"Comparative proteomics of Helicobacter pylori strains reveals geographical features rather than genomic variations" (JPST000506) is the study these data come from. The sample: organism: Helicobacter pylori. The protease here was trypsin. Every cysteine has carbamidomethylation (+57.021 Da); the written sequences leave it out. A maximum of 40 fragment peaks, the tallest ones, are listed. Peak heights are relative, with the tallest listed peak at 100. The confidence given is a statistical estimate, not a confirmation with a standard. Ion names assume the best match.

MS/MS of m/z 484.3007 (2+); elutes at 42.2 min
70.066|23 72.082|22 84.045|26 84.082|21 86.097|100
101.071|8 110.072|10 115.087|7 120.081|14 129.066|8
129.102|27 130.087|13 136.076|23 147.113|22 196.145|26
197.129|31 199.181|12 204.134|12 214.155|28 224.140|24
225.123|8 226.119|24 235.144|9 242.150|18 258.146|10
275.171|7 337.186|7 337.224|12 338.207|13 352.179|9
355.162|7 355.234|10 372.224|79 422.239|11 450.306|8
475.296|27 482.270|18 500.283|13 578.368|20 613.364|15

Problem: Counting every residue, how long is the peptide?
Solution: Its length is 8 residues.

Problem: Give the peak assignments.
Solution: 147.113 [y1], 275.171 [y2], 372.224 [y3], 500.283 [y4], 613.364 [y5], 242.150 [b2], 355.234 [b3], 129.102 [y1-H2O], 130.087 [y1-NH3], 258.146 [y2-NH3], 482.270 [y4-H2O], 224.140 [b2-H2O], 225.123 [b2-NH3], 337.224 [b3-H2O], 338.207 [b3-NH3], 450.306 [b4-H2O], 578.368 [b5-H2O], 101.071 [a1], 214.155 [a2], 475.296 [parent-H2O 2+], 226.119 [internal-QP], 70.066 [imm P], 84.045 [imm Q-NH3], 84.082 [imm K-NH3], 86.097 [imm L/I]

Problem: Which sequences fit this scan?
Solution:
* QLLIQPQK | 99%

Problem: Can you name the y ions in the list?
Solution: y1, y2, y3, y4 and y5.

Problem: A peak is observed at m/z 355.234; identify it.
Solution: m/z: 355.234 | Ion: b3 | Description: the first 3 residues (QLL), charge 1+

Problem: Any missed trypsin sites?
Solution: None present.